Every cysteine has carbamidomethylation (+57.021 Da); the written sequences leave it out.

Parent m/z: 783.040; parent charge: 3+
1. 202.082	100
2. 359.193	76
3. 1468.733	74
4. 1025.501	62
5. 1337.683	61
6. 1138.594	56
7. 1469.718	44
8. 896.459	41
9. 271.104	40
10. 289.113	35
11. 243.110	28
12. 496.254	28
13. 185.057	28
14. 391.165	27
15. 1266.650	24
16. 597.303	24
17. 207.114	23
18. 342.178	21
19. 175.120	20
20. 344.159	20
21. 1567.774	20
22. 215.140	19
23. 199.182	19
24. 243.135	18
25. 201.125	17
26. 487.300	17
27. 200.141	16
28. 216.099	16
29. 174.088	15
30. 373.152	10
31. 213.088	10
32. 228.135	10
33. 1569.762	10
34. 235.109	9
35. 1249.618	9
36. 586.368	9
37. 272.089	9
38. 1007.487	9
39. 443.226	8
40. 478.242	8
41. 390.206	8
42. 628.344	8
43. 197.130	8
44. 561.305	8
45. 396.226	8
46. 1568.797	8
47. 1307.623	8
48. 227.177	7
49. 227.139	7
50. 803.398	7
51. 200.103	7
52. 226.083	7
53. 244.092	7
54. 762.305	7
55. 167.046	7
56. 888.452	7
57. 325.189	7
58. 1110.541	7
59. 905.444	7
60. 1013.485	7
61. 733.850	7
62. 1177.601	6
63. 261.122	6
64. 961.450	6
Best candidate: SNSFTNQVMAQIELWTHPDK via the M+1 peak, 0.50; else SNSFTN[+0.9840]QVMAQIELWTHPDK, 0.25; else SNSFTNQ[+0.9840]VMAQIELWTHPDK, 0.15
From protein: Adenosylhomocysteinase (AHCY, P23526)
Protein's organism: Homo sapiens
Fragment matches for the leading candidate:
ion	m/z
b2	202.08
y3	359.19
y12	1468.73
y8	1025.50
y11	1337.68
y9	1138.59
y7	896.46
b3-18	271.10
b3	289.11
internal NQ	243.11
y4	496.25
b2-17	185.06
y10	1266.65
y5	597.30
internal SF-28	207.11
internal NQV	342.18
internal TNQ	344.16
y13	1567.77
internal IE-28	215.14
internal IE	243.14
internal QV-28	200.14
internal TN	216.10
a2	174.09
internal PD	213.09
internal QV	228.14
internal SF	235.11
y10-17	1249.62
b3-17	272.09
y8-18	1007.49
internal TNQV	443.23
y4-18	478.24
internal AQ	200.10
b7-17	762.31
y15^2+	905.44
a3	261.12

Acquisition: Species of origin: Homo sapiens. Sample details: strain: OVISE; material: cultured cells; genotype: ARID1A mutant with tet-inducible wild-type ARID1A; treatment: doxycycline (ARID1A induction); dose: 1 µg/ml; time: 96 h; medium: RPMI 1640 with 10% fetal calf serum. Fragmentation used: HCD.